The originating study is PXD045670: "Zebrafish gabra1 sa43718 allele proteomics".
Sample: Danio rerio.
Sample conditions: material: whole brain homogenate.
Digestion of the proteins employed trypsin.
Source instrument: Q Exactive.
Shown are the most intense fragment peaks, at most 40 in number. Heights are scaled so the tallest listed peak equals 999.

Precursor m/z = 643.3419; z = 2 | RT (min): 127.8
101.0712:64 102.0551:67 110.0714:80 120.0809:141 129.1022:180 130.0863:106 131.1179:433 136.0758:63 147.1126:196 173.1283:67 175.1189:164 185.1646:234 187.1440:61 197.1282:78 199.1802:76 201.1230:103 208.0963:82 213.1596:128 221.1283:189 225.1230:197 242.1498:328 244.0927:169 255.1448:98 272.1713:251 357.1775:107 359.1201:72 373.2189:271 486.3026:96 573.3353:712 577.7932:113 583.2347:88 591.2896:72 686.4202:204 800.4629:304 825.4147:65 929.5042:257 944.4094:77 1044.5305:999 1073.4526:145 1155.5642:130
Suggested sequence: LQDENISITPR
Estimated probability: 99%
Precursor error: +1.5 ppm
Share of listed intensity explained: 67%
Bonds covered: 9 of 10
Species: Danio rerio
Residues the ladder does not order: L1-Q2
Ion assignments: y1 (175.1189), y2 (272.1713), y3 (373.2189), y4 (486.3026), y5 (573.3353), y6 (686.4202), y7 (800.4629), y8 (929.5042), y9 (1044.5305), b2 (242.1498), b3 (357.1775), y2-NH3 (255.1448), y10-NH3 (1155.5642), y10-H2O^2+ (577.7932), b2-NH3 (225.1230), b5-NH3 (583.2347), internal IS-CO (173.1283), internal IS (201.1230), internal QD (244.0927), internal DEN (359.1201), immonium Q (101.0712), immonium E (102.0551)